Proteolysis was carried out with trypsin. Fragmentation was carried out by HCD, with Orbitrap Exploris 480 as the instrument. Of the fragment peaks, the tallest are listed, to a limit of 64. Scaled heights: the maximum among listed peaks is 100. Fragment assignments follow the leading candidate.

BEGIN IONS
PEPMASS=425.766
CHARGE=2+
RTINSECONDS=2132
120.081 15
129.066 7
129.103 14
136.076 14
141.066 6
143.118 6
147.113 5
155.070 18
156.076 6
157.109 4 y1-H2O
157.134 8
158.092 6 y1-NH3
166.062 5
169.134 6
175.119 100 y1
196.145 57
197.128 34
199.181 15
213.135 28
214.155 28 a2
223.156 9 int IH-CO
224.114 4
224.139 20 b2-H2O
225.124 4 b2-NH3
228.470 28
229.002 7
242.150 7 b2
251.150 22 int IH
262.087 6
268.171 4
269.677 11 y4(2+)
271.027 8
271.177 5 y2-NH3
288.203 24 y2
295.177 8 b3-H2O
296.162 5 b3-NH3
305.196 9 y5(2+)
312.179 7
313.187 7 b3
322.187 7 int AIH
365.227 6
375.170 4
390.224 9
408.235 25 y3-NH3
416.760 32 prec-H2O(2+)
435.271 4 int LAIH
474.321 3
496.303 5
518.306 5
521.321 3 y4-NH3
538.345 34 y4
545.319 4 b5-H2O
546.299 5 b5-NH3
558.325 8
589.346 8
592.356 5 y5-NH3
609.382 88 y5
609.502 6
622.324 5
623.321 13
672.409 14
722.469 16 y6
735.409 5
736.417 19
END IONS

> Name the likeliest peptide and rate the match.
QLAIHLR - very strong

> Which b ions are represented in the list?
b2 and b3.

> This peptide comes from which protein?
Nucleolar complex protein 2 homolog (NOC2L, Q9Y3T9), residues 383 to 389.

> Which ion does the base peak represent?
m/z 175.119, ion y1, the last residue (R), charge 1+.

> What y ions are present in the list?
y1, y2, y4, y5 and y6.